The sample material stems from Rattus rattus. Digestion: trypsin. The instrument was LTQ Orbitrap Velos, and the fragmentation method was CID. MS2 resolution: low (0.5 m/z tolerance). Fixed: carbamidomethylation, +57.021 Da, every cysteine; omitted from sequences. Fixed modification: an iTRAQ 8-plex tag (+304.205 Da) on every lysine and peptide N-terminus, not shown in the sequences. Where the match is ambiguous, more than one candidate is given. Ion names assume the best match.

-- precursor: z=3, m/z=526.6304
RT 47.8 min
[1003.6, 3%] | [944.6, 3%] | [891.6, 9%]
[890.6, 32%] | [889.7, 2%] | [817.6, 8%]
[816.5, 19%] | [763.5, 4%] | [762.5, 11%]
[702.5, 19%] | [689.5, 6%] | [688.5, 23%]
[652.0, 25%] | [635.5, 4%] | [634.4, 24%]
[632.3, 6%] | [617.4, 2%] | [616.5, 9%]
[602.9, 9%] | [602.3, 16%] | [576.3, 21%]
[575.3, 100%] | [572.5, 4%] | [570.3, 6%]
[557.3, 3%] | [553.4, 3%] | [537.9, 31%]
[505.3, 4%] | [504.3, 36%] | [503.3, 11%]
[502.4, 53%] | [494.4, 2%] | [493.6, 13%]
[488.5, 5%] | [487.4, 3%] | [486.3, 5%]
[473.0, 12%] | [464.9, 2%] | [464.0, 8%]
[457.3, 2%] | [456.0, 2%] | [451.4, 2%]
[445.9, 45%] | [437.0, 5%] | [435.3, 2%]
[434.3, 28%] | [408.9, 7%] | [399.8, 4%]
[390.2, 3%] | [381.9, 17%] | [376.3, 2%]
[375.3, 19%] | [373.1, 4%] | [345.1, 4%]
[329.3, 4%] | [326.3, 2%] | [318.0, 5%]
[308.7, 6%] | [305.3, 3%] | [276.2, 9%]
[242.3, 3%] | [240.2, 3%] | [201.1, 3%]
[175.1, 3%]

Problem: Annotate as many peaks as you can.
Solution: 175.1 y1 +R; 276.2 y2 +T; 375.3 y3 +V; 504.3 y4 +E; 575.3 y5 +A; 688.5 y6 +L; 816.5 y7 +Q; 408.9 y7^2; 944.6 y8 +Q; 473.0 y8^2; 434.3 b1 +E; 634.4 b3 +SL; 762.5 b4 +Q; 381.9 b4^2; 890.6 b5 +Q; 445.9 b5^2; 1003.6 b6 +L; 502.4 b6^2; 537.9 b7^2 +A; 602.3 b8^2 +E; 652.0 b9^2 +V; 702.5 b10^2 +T; 486.3 y4-18; 616.5 b3-18; 493.6 b6-18^2; 376.3 y3 iso1; 435.3 b1 iso1; 505.3 y4 iso1; 576.3 y5 iso1; 617.4 b3-18 iso1; 635.5 b3 iso1; 689.5 y6 iso1; 763.5 b4 iso1; 817.6 y7 iso1; 891.6 b5 iso1

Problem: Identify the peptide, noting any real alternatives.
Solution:
* ESLQQLAEVTR [almost certain, 99%]

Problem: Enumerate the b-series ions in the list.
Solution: b1, b3, b4, b5, b6, b7, b8, b9 and b10.

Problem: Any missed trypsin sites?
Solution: There are none.